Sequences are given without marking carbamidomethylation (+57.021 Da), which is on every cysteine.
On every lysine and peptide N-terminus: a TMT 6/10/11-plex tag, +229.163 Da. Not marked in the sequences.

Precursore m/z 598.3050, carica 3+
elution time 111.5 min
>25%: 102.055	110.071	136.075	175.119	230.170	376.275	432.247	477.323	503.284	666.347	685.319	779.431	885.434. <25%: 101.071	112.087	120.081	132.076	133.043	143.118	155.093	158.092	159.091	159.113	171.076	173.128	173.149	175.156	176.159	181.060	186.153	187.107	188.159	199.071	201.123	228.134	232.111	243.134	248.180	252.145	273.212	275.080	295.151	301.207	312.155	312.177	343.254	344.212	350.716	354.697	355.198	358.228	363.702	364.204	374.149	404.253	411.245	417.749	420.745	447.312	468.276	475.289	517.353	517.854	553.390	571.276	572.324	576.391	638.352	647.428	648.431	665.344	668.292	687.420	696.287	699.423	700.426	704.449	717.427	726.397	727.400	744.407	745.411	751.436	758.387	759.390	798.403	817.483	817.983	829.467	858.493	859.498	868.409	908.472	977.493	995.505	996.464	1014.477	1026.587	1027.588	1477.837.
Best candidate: AMAYLESINCVHR
Match probability: 0.99
PTMs: only the fixed ones
Molecular formula: C74[13C]4H126N21[15N]O22S2
Error: -1.7 ppm
Intensity explained: 63%
Cleavages seen: 12 of 12
Species: Mus musculus
Peak assignments: 666.347 (b4), 503.284 (b3), 230.170 (tag ion), 136.075 (imm. Y), 175.119 (y1), 685.319 (y5), 110.071 (imm. H), 102.055 (imm. E), 432.247 (b2), 779.431 (b5), 885.434 (y7), 638.352 (a4), 1014.477 (y8), 312.177 (y2), 173.128 (int. SI-CO), 301.207 (b1), 571.276 (y4), 295.151 (y2-NH3), 798.403 (y6), 908.472 (b6), 133.043 (imm. C(cam)), 475.289 (a3), 411.245 (y3), 977.493 (b7-H2O), 668.292 (y5-NH3), 995.505 (b7), 201.123 (int. SI), 243.134 (int. LE), 158.092 (y1-NH3), 275.080 (int. NC), 228.134 (int. IN), 996.464 (y8-H2O), 868.409 (y7-NH3), 273.212 (a1), 751.436 (a5), 404.253 (a2), 112.087 (imm. R-NH3), 374.149 (int. NCV)
Probably mixed in: LPLM[+15.9949]ECVQVTK, charge 3, m/z 598.01; its peaks: 376.275 (y1), 477.323 (y2), 553.390 (b3), 576.391 (y3), 700.426 (b4), 704.449 (y4), 829.467 (b5)

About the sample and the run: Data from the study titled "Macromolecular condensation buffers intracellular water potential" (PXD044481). Biological source: Mus musculus. The digesting enzyme was trypsin. Spectra from Q Exactive, fragmentation method HCD.